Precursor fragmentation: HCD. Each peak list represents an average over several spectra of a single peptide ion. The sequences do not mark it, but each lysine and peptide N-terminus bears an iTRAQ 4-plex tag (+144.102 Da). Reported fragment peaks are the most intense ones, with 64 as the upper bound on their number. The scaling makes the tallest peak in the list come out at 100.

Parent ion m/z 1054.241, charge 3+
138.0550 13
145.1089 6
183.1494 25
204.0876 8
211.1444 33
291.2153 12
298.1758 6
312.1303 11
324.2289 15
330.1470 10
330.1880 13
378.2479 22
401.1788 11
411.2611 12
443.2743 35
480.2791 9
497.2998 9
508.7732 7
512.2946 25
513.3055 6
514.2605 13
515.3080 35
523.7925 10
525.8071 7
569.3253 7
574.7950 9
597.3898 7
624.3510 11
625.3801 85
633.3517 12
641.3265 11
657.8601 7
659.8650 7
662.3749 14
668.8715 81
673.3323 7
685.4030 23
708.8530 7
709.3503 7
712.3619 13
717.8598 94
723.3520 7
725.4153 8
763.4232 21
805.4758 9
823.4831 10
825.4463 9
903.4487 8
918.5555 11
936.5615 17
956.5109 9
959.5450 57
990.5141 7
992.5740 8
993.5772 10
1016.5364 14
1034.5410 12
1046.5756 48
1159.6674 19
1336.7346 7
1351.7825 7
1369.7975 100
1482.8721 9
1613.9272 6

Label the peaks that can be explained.
cleaved tag: 145.1089
int LP-CO: 183.1494
int LP: 211.1444
y_1: 291.2153
int LSP: 298.1758
int LPL: 324.2289
int GGSQ: 330.1470
b_2: 330.1880
y_2: 378.2479
int PLLS: 411.2611
b_3: 443.2743
y_7^2: 480.2791
y_3-H2O: 497.2998
b_4-H3PO4: 512.2946
b_4-H3PO4 13C: 513.3055
y_3: 515.3080
y_8^2: 523.7925
b_5-H3PO4: 625.3801
y_4: 662.3749
y_11^2: 685.4030
b_5: 723.3520
y_5: 763.4232
b_7-H3PO4: 823.4831
b_7-H2O: 903.4487
b_8-H3PO4: 936.5615
y_7: 959.5450
b_8-H2O: 1016.5364
b_8: 1034.5410
y_8: 1046.5756
y_9: 1159.6674
b_13-H3PO4: 1336.7346
y_11-H2O: 1351.7825
y_11: 1369.7975
y_12: 1482.8721
y_13: 1613.9272

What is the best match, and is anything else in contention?
NAIS[+79.9663]LPTIGGSQALMLPLLSPVTFHSK (very strong)

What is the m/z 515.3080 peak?
Peak m/z 515.3080 -> y_3: the last 3 residues (HSK), charge 1+.

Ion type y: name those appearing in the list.
y1, y2, y3, y4, y5, y7, y8, y9, y11, y12 and y13.